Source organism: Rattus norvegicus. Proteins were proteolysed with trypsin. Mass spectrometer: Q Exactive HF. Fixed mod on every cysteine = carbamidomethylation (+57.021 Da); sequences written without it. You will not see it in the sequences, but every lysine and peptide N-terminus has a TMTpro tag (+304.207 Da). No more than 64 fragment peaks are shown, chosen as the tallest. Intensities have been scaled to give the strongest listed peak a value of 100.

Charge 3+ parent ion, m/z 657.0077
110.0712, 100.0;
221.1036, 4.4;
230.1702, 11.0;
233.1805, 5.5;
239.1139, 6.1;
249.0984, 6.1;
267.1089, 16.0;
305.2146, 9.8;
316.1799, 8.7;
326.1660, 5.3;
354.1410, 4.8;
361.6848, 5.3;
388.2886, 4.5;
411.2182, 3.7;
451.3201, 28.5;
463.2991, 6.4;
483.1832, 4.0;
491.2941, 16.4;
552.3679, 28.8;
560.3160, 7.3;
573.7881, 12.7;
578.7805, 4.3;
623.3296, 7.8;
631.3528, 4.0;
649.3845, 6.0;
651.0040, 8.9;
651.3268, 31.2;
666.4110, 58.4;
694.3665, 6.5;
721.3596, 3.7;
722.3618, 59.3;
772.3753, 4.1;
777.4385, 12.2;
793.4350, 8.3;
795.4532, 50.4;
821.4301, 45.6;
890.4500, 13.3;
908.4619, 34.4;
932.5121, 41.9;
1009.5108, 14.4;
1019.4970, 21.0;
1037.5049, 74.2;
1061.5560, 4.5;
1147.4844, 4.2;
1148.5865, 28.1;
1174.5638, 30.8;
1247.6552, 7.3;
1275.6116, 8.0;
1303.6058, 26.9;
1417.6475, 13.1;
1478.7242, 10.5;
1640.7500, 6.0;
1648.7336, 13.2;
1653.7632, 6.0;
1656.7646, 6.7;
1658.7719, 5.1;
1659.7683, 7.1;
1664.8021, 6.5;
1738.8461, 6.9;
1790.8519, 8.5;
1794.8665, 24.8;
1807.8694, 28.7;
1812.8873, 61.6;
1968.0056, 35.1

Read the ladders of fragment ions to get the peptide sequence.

Since the precursor at m/z 657.0077 has charge 3+, its neutral mass is 1968.001 Da.

We read the y series from the C-terminus, starting from water plus a proton (19.018):
y1 451.3201: +432.3023 = K(+304.21)
y2 552.3679: +101.0478 = T
y3 666.4110: +114.0431 = N
y4 795.4532: +129.0422 = E
y5 932.5121: +137.0589 = H
y6 1061.5560: +129.0439 = E
y7 1148.5865: +87.0305 = S
y8 1247.6552: +99.0687 = V
y10 1478.7242: +231.0690 = possibly A + C(+57.02)
Difference between MH+ and the last y ion: 490.28 = W with the terminal +304.21

Reading from the N-terminal end, the b series starts at a proton (1.007):
b1 491.2941: +490.2868 = W with the terminal +304.21
b2 651.3268: +160.0327 = C(+57.02)
b3 722.3618: +71.0350 = A
b4 821.4301: +99.0683 = V
b5 908.4619: +87.0318 = S
b6 1037.5049: +129.0430 = E
b7 1174.5638: +137.0589 = H
b8 1303.6058: +129.0420 = E
b9 1417.6475: +114.0417 = N
Delta mass, final b ion to full peptide (MH+ minus water): 533.35 = possibly K(+304.21) + T

The peptide comes out as WCAVSEHENTK, calculated mass 1968.002 Da.

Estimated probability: 99%
Ions assigned: 110.07: imm. H | 239.11: internal-EH-CO | 249.10: internal-EH-H2O | 267.11: internal-EH | 305.21: cleaved tag | 354.14: internal-SEH | 451.32: y1 | 463.30: a1 | 483.18: internal-SEHE | 491.29: b1 | 552.37: y2 | 578.78: b7-H2O(2+) | 623.33: a2 | 649.38: y3-NH3 | 651.00: precursor-H2O(3+) | 651.33: b2 | 666.41: y3 | 694.37: a3 | 722.36: b3 | 777.44: y4-H2O | 793.44: a4 | 795.45: y4 | 821.43: b4 | 890.45: b5-H2O | 908.46: b5 | 932.51: y5 | 1009.51: a6 | 1019.50: b6-H2O | 1037.50: b6 | 1061.56: y6 | 1148.59: y7 | 1174.56: b7 | 1247.66: y8 | 1275.61: a8 | 1303.61: b8 | 1417.65: b9 | 1478.72: y10